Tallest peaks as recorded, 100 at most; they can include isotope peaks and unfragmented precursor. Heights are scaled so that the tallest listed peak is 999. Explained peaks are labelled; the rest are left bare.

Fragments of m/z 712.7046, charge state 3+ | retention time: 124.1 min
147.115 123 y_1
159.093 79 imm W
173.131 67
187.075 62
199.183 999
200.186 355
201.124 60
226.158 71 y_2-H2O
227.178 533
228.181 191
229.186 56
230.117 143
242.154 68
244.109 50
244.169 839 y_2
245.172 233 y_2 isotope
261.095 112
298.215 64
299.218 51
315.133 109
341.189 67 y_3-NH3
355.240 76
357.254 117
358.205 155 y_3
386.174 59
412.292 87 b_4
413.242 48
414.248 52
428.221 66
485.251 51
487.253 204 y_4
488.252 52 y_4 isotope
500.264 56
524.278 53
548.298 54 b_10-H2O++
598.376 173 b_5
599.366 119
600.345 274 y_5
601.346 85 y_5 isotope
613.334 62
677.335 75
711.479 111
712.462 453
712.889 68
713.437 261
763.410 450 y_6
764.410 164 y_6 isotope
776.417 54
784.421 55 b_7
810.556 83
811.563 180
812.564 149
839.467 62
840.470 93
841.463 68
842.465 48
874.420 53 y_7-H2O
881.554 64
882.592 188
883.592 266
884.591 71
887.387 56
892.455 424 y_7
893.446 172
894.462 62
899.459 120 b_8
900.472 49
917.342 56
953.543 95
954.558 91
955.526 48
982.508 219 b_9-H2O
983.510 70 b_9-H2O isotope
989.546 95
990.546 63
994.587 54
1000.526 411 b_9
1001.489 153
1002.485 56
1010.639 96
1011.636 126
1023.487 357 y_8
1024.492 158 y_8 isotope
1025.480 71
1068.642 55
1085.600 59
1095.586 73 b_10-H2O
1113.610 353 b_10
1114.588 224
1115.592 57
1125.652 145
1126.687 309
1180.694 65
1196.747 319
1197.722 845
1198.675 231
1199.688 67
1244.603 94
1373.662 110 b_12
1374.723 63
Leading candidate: KGIIWGEDTLMEYLENPK, probability 0.99
PTMs: none; Chemical formula: C97H150N22O30S; Calculated monoisotopic mass: 2135.0609 Da; Error: +14.5 ppm; Cleavages seen: 13 of 17; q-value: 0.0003; Protein match: Cytochrome c (CYCS, P99999); Order not shown by the fragments: K1-I4, G6-E7

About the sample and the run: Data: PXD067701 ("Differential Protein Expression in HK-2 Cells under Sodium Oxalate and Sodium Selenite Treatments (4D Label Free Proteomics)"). Material from Homo sapiens was analysed. Sample details: strain: HK-2; material: cells; treatment: sodium oxalate. Enzyme: trypsin. How were the spectra acquired? On Q Exactive, using HCD.